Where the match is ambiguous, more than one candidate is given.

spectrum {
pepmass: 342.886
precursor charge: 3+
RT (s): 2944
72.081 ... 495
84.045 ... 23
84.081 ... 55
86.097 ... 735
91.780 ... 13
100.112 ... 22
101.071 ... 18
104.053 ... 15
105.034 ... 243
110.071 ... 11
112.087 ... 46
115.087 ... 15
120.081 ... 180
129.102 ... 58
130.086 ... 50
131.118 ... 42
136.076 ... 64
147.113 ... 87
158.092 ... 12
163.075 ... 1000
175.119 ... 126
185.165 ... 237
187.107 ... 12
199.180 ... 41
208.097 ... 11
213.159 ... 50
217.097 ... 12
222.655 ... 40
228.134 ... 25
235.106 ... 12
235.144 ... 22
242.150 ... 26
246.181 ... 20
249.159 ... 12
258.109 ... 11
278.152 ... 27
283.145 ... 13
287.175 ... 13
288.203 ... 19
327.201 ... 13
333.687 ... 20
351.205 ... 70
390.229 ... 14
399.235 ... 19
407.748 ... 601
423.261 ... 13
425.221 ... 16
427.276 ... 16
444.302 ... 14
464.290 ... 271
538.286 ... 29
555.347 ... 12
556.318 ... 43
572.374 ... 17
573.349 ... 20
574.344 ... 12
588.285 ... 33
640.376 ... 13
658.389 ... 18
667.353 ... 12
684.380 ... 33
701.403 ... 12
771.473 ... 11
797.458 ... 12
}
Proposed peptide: VILQELRR
Probability correct: 0.99
Monoisotopic mass: 1025.6346 Da; Backbone bonds with an ion: 6 of 7; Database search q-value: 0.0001; Observed mass: 1025.636 Da; Residues whose order the peaks leave open: L6-R7
Labelled peaks:
- 86.10: imm L/I
- 407.75: y6++
- 72.08: imm V
- 464.29: y7++
- 185.17: a2+
- 175.12: y1+
- 351.21: y5++
- 213.16: b2+
- 112.09: imm R-NH3
- 556.32: y4-NH3+
- 222.66: y3++
- 684.38: y5-NH3+
- 242.15: internal LQ
- 84.05: imm E-H2O
- 573.35: y4+
- 399.24: y6-NH3++
- 101.07: imm Q
- 427.28: y3-NH3+
- 444.30: y3+
- 287.18: y4++
- 701.40: y5+
- 158.09: y1-NH3+
- 797.46: y6-NH3+
- 258.11: internal QE

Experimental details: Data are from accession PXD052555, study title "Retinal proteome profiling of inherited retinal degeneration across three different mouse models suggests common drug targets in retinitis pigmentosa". The sample is from Mus musculus. Sample conditions: material: retina; genotype: wild type; health: healthy; time: postnatal day 38; setting: dark rearing to postnatal day 28, then cyclic light rearing for 9 days; sex: female. Proteins were cut into peptides with trypsin. Recorded with HCD fragmentation (instrument: Q Exactive).